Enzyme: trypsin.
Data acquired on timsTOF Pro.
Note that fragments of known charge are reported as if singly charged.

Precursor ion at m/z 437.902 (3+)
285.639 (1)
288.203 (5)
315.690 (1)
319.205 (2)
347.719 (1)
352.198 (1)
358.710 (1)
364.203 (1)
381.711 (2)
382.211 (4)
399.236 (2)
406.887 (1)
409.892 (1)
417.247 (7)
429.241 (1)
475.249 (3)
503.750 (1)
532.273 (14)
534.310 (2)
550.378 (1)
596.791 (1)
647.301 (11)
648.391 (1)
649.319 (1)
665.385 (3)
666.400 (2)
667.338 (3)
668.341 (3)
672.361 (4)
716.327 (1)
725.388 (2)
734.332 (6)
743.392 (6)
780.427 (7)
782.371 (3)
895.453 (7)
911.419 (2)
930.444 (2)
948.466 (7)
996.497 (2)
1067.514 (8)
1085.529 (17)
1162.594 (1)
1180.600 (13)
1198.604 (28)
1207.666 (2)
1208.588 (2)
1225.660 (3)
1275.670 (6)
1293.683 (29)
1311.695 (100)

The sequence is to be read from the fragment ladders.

The precursor has m/z 437.902 and charge 3+, which gives a neutral mass of 1310.684 Da.

The y ladder begins at 19.018 (water plus a proton) and is read from the C-terminus:
y2 288.203: +269.185 = maybe L/I + R; order not shown
y3 417.247: +129.044 = E
y4 532.273: +115.026 = D
y5 647.301: +115.028 = D
y6 734.332: +87.031 = S
y? 948.466: +214.134 = maybe L/I + T; order not shown
y? 1085.529: +137.063 = H
y? 1198.604: +113.075 = L/I
Intact peptide (MH+) less the final y ion: 113.09 = L/I

b series, N-terminal residue first, counted from a proton (1.007):
b? 780.427: +779.420 = a gap that this step does not resolve
b? 895.453: +115.026 = D
Step from the last b ion to MH+ less water: 398.23 = a gap that this step does not resolve

Partial sequence: LLH{214.134}SDDE{269.185}. Each L may be isoleucine.

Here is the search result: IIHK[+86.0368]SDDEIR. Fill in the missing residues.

214.134 = K[+86.0368] (calculated 214.132)
269.185 = IR (calculated 269.185)
Total: 1310.683 Da calculated, 1310.684 Da from the precursor.

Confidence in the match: very likely
Matched peaks:
y2	288.203
int HK[+86.0368]	352.198
b6-18^2	381.711
y3-18	399.236
y3	417.247
b8-18^2	503.750
y4	532.273
y5	647.301
y6-18	716.327
y6	734.332
b6	780.427
b7	895.453
y7-18	930.444
y7	948.466
y8-18	1067.514
y8	1085.529
y9-18	1180.600
y9	1198.604
p	1311.695